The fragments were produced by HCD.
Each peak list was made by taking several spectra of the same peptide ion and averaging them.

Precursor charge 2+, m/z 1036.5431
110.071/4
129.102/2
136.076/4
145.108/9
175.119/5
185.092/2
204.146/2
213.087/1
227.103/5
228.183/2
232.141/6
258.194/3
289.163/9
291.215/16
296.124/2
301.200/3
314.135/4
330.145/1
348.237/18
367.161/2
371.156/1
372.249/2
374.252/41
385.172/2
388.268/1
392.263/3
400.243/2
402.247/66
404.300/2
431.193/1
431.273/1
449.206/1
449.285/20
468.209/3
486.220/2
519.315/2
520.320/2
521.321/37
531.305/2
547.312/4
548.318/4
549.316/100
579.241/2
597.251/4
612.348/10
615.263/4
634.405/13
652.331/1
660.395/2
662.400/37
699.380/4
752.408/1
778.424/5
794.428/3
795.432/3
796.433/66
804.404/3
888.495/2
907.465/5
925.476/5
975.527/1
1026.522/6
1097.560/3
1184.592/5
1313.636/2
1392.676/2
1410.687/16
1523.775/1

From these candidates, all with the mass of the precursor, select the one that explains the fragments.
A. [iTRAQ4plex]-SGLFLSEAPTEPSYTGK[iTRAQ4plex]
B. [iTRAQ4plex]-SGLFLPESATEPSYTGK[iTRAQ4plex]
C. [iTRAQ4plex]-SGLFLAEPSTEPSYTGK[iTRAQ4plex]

B. Matches among the b and y ions: 15 for A, 20 for B and 15 for C.

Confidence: 99%
Fragment matches:
  136.076 Imm-Y
  145.108 whole tag
  185.092 int. PS
  204.146 a(1)
  227.103 int. PE
  232.141 b(1)
  289.163 b(2)
  291.215 y(1)
  296.124 int. PES-H2O
  314.135 int. PES
  348.237 y(2)
  374.252 a(3)
  385.172 int. PESA
  402.247 b(3)
  431.273 y(3)-H2O
  449.206 int. PSYT
  449.285 y(3)
  486.220 int. PESAT
  521.321 a(4)
  531.305 b(4)-H2O
  549.316 b(4)
  612.348 y(4)
  615.263 int. PESATE
  634.405 a(5)
  662.400 b(5)
  699.380 y(5)
  778.424 y(6)-H2O
  796.433 y(6)
  888.495 b(7)
  907.465 y(7)-H2O
  925.476 y(7)
  975.527 b(8)
  1026.522 y(8)
  1097.560 y(9)
  1184.592 y(10)
  1313.636 y(11)
  1392.676 y(12)-H2O
  1410.687 y(12)
  1523.775 y(13)